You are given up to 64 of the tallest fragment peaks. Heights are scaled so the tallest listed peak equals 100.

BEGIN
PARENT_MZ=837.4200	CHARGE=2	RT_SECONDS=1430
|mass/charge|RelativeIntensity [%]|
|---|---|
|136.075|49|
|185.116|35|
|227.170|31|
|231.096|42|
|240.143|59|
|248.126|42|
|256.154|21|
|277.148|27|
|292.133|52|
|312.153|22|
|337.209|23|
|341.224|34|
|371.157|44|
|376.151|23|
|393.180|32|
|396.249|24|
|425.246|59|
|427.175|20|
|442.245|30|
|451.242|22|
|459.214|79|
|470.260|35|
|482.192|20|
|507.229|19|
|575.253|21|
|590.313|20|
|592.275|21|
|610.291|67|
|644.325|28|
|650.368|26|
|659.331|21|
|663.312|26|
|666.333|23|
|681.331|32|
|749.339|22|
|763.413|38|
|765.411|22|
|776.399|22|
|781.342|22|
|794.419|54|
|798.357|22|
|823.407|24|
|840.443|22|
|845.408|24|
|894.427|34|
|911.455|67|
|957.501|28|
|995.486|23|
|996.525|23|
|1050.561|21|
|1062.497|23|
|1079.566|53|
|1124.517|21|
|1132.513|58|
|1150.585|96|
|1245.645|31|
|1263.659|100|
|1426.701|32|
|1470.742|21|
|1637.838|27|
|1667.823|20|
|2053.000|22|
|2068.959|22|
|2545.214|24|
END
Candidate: ILNEPSADAPAALYQT
Assignment confidence: 0.90
Mods: none; Theoretical neutral mass: 1672.8308 Da; Precursor mass error: -3.2 ppm; Explained intensity: 36%; Backbone bonds with an ion: 8 of 15; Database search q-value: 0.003; Protein match: Integral membrane protein 2B (ITM2B, Q9Y287); Precursor neutral mass: 1672.825 Da
Peaks accounted for:
136.075: immonium Y
231.096: y2-NH3+
248.126: y2+
341.224: b3+
371.157: int PSAD
393.180: y3-H2O+
470.260: b4+
666.333: y6+
763.413: y7+
894.427: b9-NH3+
911.455: b9+
1062.497: b11-NH3+
1079.566: b11+
1150.585: b12+
1245.645: b13-H2O+
1263.659: b13+
1426.701: b14+

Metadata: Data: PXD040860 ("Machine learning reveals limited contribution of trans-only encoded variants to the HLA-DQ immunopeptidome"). The biological material was derived from Homo sapiens. Sample conditions: run type: fraction series; strain: IHW09023; material: HLA-homozygous B lymphoblastoid cells; medium: RPMI with 15% fetal bovine serum and sodium pyruvate; extract: HLA-DQ-bound peptides (SPVL3 antibody affinity eluate); fraction: RP-HPLC fraction 21. Keep in mind that nobody digested this sample with a protease before measuring it. The measurements were made on TripleTOF 5600.